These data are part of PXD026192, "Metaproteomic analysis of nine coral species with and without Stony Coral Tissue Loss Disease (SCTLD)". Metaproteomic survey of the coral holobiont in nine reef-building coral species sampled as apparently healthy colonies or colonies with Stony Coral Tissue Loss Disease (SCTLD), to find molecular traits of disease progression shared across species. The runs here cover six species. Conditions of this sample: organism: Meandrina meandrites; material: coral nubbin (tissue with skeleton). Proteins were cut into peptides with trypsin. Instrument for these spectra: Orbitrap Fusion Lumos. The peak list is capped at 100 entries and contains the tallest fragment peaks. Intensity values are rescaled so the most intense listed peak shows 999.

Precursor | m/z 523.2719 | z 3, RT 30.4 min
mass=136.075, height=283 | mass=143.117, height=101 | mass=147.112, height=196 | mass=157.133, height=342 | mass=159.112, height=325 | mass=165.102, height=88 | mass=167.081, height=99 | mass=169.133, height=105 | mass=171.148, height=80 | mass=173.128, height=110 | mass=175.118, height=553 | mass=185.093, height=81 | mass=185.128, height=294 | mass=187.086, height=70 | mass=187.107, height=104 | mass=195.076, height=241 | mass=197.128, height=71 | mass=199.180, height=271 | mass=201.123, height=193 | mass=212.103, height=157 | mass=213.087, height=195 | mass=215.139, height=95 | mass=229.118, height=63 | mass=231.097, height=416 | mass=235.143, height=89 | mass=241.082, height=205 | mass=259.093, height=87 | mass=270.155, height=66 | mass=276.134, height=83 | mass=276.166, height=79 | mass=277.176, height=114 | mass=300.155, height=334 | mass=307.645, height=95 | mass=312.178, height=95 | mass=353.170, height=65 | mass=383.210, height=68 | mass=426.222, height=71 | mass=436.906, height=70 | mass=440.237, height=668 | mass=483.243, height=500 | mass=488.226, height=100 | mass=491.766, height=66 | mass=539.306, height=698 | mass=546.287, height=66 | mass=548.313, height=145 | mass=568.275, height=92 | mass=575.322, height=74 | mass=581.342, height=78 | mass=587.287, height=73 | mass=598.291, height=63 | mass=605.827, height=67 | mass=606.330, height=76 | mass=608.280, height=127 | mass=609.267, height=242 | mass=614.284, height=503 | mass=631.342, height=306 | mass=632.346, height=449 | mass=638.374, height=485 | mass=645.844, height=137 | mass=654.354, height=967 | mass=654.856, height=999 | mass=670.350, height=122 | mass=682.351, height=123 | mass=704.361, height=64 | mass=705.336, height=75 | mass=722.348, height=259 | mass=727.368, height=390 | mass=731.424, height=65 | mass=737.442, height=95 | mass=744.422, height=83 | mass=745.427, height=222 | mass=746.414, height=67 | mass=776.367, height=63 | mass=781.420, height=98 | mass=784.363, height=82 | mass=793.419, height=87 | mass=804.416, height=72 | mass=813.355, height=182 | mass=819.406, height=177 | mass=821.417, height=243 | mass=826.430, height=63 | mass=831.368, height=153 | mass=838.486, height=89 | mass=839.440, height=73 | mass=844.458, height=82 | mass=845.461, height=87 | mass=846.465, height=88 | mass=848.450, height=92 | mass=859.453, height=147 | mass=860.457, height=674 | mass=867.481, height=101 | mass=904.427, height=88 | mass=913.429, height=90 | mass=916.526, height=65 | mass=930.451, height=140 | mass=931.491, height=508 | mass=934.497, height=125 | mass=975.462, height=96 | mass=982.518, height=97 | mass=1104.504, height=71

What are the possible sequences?
NPNPSGYTVVVGAHR, probability 0.99

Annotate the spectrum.
539.31 = y5 | 440.24 = y4 | 175.12 = y1 | 638.37 = y6 | 136.08 = immonium Y | 195.08 = b2-NH3 | 813.36 = b8-H2O | 212.10 = b2 | 831.37 = b8 | 670.35 = y13-NH3++ | 312.18 = y2 | 737.44 = y7 | 838.49 = y8 | 383.21 = y3 | 270.16 = y5++

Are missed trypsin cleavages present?
Zero.

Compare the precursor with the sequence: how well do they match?
Calc. m/z 523.2707, error +2.3 ppm.